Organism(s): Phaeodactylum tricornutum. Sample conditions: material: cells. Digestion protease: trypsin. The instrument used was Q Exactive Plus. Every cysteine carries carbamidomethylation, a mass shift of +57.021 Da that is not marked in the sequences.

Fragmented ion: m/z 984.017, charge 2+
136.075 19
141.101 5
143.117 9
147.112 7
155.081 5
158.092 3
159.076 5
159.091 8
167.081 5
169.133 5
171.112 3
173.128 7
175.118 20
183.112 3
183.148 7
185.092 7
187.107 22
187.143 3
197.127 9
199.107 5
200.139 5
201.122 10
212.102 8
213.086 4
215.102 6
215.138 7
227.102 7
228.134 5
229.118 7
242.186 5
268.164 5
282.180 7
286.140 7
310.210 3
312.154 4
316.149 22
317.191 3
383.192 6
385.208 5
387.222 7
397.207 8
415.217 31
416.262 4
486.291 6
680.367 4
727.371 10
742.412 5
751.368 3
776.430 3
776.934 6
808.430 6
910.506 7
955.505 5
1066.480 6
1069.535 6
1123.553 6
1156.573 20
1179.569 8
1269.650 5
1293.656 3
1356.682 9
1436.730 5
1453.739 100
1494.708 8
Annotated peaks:
- 175.118: y1
- 416.262: y3
- 680.367: y5
- 808.430: y6
- 955.505: y7
- 1069.535: y8
- 1156.573: y9
- 1269.650: y10
- 1356.682: y11
- 1453.739: y12
- 727.371: y12^2
- 187.107: b2
- 415.217: b4
- 158.092: y1-17
- 1436.730: y12-17
- 282.180: b3-18
- 397.207: b4-18
- 387.222: a4
- 167.081: PS-18 internal
- 169.133: VP-28 internal
- 173.128: SL-28 internal
- 183.112: SL-18 internal
- 185.092: PS internal
- 197.127: VP internal
- 201.122: SL internal
- 215.102: DV internal
- 229.118: LD internal
- 312.154: DVP internal
- 316.149: SLD internal
- 385.208: PSIS internal
- 136.075: Y immonium
Possible peptides:
* VSLDVPSISNFQTYLQR, near certain
Modified residues: none | Formula: C88H139N23O28 | Monoisotopic mass: 1966.0160 Da | Matched intensity: 68% | Residues the ladder does not order: V1-S2, L3-D4, T13-Y14, L15-Q16